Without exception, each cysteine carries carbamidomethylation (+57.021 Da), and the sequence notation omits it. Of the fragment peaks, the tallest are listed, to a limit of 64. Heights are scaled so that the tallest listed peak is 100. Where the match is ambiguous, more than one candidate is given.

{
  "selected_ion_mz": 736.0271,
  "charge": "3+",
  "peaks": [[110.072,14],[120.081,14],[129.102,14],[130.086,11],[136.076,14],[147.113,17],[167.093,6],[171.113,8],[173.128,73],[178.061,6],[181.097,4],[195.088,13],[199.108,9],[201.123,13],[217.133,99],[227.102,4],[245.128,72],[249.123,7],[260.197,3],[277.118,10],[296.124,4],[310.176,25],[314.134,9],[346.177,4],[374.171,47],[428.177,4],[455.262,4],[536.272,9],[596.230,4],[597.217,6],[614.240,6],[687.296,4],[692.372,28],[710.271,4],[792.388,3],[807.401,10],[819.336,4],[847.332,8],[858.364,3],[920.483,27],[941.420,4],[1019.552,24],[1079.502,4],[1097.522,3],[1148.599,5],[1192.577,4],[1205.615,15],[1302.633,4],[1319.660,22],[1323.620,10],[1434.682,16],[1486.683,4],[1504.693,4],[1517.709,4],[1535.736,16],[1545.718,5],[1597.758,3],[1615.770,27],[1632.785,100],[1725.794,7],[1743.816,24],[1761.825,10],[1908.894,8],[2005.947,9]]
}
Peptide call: SLPFEPTDNGEVLDRPEYK - 0.99
PTMs: none
Calculated mass: 2205.0590 Da
Explained intensity: 87%
Cleavages seen: 16 of 18
Observed mass: 2205.059 Da
Matched peaks:
120.08 → imm. F
129.10 → y1-H2O
130.09 → y1-NH3
136.08 → imm. Y
147.11 → y1
171.11 → int(PT-CO)
173.13 → a2
181.10 → int(PT-H2O)
199.11 → int(PT)
201.12 → b2
217.13 → int(PF-CO)
227.10 → int(EP)
245.13 → int(PF)
249.12 → int(FE-CO)
277.12 → int(FE)
296.12 → int(PTD-H2O)
310.18 → y2
314.13 → int(PTD)
374.17 → int(PFE)
428.18 → int(PTDN)
536.27 → y4
614.24 → int(PTDNGE)
687.30 → int(PFEPTD)
692.37 → y5
807.40 → y6
920.48 → y7
1019.55 → y8
1148.60 → y9
1205.62 → y10
1302.63 → y11-NH3
1319.66 → y11
1434.68 → y12
1517.71 → y13-H2O
1535.74 → y13
1615.77 → y14-NH3
1632.79 → y14
1743.82 → y15-H2O
1761.83 → y15
1908.89 → y16
2005.95 → y17

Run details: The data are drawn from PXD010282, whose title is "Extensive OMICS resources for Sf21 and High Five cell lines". The study covers Spodoptera frugiperda and Trichoplusia ni. Conditions of this sample: strain: Sf21; material: cells; extract: tryptic peptides, high pH reversed-phase prefractionated; method: MaxQuant Andromeda peak list, HCD FTMS. Protein digestion was performed with trypsin. Charge deconvolution was applied to those fragments whose charge was readable.